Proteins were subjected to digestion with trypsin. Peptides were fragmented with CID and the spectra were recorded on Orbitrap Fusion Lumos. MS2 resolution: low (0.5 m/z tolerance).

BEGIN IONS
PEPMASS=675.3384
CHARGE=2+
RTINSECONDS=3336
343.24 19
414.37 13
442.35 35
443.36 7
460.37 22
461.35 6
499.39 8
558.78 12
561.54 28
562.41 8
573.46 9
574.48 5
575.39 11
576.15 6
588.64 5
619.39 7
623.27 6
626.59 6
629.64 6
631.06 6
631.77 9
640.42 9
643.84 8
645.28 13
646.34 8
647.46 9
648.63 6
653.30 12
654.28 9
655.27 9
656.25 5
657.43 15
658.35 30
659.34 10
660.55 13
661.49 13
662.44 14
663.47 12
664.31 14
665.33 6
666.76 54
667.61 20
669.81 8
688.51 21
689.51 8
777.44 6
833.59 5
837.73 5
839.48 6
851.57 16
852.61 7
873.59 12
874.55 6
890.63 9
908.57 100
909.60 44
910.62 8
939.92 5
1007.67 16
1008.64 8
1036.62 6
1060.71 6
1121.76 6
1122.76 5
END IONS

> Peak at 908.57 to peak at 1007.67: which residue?
The separation is 99.10, consistent with valine (V) at residue mass 99.07.

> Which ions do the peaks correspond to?
460.37 (y4); 573.46 (y5 +I); 688.51 (y6 +D); 851.57 (y7 +Y); 908.57 (y8 +G); 1007.67 (y9 +V); 1121.76 (y10 +N); 561.54 (y10++); 343.24 (b3 +DLN); 442.35 (b4 +V); 499.39 (b5 +G); 662.44 (b6 +Y); 777.44 (b7 +D); 890.63 (b8 +I); 1060.71 (b10 +GL); 833.59 (y7-H2O); 873.59 (b8-NH3); 414.37 (a4); 666.76 (prec-H2O++); 461.35 (y4 13C); 689.51 (y6 13C); 852.61 (y7 13C); 874.55 (b8-NH3 13C); 909.60 (y8 13C); 1008.64 (y9 13C); 1122.76 (y10 13C)

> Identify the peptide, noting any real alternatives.
DLNVGYDIGLDR
Conf.: secure

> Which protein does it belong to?
Inward rectifier potassium channel 4 (Kcnj4, P52189), residues 240 to 251; number of other genes with the same peptide: 1.

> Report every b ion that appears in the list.
b3, b4, b5, b6, b7, b8 and b10.